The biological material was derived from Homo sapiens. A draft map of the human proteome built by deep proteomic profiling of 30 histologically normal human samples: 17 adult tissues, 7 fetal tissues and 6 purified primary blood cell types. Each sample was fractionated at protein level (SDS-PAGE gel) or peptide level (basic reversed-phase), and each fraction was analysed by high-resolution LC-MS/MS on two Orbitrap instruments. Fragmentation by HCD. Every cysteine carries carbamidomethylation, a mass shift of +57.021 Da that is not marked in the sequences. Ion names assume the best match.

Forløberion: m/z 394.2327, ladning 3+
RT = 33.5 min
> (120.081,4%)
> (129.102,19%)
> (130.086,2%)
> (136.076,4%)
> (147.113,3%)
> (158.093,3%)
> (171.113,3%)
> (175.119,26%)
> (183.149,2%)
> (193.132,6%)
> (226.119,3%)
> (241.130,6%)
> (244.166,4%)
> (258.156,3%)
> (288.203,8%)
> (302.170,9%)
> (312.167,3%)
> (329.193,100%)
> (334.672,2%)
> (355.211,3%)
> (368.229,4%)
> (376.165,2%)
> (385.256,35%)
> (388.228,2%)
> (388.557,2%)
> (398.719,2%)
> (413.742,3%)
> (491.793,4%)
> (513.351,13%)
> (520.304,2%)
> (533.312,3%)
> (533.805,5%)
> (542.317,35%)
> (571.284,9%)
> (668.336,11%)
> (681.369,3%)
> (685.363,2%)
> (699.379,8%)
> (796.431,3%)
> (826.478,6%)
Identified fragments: y1 +R 175.119 | y2 +L 288.203 | y3 +P 385.256 | y3^2+ 193.132 | y4 +K 513.351 | y7 +PTD 826.478 | y7^2+ 413.742 | y8^2+ +R 491.793 | y9^2+ +T 542.317 | b3 +PTR 355.211 | b6 +PTD 668.336 | b6^2+ 334.672 | b7 +K 796.431 | b7^2+ 398.719 | y1-NH3 158.093 | y3-NH3 368.229 | y9-H2O^2+ 533.312 | y9-NH3^2+ 533.805 | a2 171.113 | precursor-H2O^3+ 388.228 | precursor-NH3^3+ 388.557 | TR internal 258.156
Proposed sequence: PTRPTDKPLR
Estimated confidence: 99%
Mods: none
Calculated mass: 1179.6724 Da
Precursor error: +3.3 ppm
Share of listed intensity explained: 49%
Bonds covered: 7 of 9
Measured neutral mass: 1179.676 Da